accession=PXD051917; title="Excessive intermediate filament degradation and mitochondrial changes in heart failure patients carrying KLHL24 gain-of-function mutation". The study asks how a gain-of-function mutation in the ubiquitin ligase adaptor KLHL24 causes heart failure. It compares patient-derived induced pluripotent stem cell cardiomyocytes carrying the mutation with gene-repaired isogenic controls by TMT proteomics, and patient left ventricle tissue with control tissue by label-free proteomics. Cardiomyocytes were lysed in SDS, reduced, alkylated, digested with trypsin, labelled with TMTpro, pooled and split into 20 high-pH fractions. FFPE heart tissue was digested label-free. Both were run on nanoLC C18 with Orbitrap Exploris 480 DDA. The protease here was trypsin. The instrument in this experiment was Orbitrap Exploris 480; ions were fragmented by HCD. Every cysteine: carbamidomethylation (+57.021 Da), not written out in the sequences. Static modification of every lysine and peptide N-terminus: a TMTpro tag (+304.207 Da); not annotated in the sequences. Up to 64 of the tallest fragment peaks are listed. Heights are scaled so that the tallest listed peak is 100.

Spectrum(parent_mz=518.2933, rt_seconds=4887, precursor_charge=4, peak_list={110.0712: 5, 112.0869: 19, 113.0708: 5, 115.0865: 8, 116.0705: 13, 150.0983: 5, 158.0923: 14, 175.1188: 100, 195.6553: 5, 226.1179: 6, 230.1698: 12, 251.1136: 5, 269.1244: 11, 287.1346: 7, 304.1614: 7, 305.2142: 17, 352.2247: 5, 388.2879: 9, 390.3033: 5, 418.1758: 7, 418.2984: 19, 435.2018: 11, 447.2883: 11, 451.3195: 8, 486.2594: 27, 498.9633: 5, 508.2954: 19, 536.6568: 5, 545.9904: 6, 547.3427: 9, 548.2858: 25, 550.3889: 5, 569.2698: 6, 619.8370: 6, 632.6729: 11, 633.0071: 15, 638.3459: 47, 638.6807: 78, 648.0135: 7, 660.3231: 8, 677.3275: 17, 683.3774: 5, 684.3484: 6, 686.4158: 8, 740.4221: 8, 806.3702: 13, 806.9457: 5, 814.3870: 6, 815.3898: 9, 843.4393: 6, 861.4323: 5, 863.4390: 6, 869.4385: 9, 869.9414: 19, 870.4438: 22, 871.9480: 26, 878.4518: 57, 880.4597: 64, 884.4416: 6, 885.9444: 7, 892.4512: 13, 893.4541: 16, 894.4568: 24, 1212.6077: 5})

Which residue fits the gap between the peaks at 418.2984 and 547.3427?
For a gap of 129.0443, the match is glutamate (E), with residue mass 129.0426.

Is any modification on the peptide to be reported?
No, nothing to report.

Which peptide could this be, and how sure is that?
IEREKEELMER (0.99)

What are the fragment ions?
112.0869: R-NH3 immonium, 158.0923: y1-NH3, 175.1188: y1, 287.1346: y2-NH3, 304.1614: y2, 305.2142: tag ion, 352.2247: b3 2+, 390.3033: a1, 418.1758: y3-NH3, 418.2984: b1, 435.2018: y3, 508.2954: b7 3+, 545.9904: b8 3+, 547.3427: b2, 548.2858: y4, 619.8370: y7 2+, 677.3275: y5, 686.4158: b3-NH3, 806.3702: y6

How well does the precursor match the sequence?
The error is +0.2 ppm, given a calculated m/z of 518.2932.

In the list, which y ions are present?
y1, y2, y3, y4, y5, y6 and y7.

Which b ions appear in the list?
b1, b2, b3, b7 and b8.